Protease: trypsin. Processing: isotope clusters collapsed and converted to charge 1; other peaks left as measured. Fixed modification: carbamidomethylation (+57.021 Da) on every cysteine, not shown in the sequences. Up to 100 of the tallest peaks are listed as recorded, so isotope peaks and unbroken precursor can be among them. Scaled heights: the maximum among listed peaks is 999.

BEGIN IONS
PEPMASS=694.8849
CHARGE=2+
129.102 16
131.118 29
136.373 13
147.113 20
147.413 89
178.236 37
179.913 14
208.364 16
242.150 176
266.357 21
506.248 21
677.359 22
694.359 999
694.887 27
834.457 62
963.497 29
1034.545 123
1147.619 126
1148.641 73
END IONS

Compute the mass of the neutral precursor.
It comes to 1387.755 Da, via (m/z − 1.00728) × 2.

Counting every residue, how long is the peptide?
The peptide is 12 residues long.

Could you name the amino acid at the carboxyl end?
Residue: lysine (K).

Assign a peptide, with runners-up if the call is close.
LQLAESKLETEK [99%]

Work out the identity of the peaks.
y1-H2O+ 129.102, y1+ 147.113, b2+ 242.150, y4+ 506.248, precursor++ 694.887, y7+ 834.457, y8+ 963.497, y9+ 1034.545, y10+ 1147.619

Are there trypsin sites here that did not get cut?
1 found, after K7.

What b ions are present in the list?
b2.